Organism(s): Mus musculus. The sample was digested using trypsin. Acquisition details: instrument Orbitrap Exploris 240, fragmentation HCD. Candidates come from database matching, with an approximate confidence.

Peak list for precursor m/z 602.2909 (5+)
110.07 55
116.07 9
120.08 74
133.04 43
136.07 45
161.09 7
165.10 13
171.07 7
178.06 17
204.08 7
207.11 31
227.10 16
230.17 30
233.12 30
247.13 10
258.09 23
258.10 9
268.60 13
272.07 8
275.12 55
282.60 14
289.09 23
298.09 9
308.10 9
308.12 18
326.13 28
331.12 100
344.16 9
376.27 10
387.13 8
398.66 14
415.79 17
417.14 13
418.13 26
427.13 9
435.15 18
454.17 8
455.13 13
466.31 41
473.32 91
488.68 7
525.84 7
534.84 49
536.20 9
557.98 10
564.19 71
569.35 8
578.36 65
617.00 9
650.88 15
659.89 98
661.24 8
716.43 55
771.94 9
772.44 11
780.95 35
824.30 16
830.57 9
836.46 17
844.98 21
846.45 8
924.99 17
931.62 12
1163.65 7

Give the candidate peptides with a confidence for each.
HHC(+57.02)EPYTSFC(+57.02)QEIYSHTK(+229.16)PK(+229.16) (prob. 0.99)

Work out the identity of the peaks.
331.12 b5^2 | 659.89 y7^2 | 473.32 y2 | 120.08 Imm-F | 564.19 b4 | 578.36 y6^2 | 275.12 b2 | 110.07 Imm-H | 716.43 y8^2 | 534.84 y5^2 | 136.07 Imm-Y | 133.04 Imm-C(cam) | 466.31 y4^2 | 780.95 y9^2 | 230.17 cleaved tag | 418.13 int(C(+57.02)QE) | 289.09 int(C(+57.02)Q) | 844.98 y10^2 | 435.15 b3 | 924.99 y11^2 | 836.46 y10-NH3^2 | 415.79 y3^2 | 227.10 int(EP) | 824.30 b6 | 650.88 y7-H2O^2 | 282.60 b4^2 | 417.14 b3-H2O | 931.62 y4 | 772.44 y9-H2O^2 13C | 376.27 y1 | 247.13 a2 | 771.94 y9-H2O^2 | 830.57 y3 | 536.20 a4 | 298.09 int(HC(+57.02)) | 308.10 int(FC(+57.02)) | 427.13 int(HC(+57.02)E) | 258.10 int(QE) | 617.00 y11^3 | 661.24 b5 | 387.13 int(C(+57.02)EP) | 569.35 y6-H2O^2 | 454.17 b7-H2O^2 | 525.84 y5-H2O^2